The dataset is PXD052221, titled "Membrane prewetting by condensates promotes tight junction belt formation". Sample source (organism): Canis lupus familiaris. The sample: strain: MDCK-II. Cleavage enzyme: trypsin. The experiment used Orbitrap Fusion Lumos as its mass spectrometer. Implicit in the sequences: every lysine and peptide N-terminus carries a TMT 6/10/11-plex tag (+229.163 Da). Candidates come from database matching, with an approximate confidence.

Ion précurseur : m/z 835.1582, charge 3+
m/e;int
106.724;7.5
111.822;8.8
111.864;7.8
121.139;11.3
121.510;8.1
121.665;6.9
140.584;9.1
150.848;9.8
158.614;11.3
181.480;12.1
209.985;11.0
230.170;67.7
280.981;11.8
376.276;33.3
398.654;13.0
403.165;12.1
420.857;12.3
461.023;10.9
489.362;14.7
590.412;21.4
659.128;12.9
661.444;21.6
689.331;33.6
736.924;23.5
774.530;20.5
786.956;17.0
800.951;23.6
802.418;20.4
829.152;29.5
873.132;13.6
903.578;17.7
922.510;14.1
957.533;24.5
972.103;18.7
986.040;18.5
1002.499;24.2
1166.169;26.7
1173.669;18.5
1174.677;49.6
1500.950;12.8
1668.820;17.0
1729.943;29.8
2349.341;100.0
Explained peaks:
376.276  y1 +K
489.362  y2 +L
590.412  y3 +T
661.444  y4 +A
774.530  y5 +L
903.578  y6 +E
972.103  y13^2
689.331  b4
802.418  b5 +I
1002.499  b7 +AE
736.924  b9^2 +LK
800.951  b10^2 +Q
1729.943  b11 +E
957.533  b13^2 +LA
829.152  precursor-18^3
230.170  whole tag
Peptide call: DSEQIAELKQELATLK
Probability correct: 0.99
Other contenders: -
Mods: only the fixed ones | Protein's organism: Canis lupus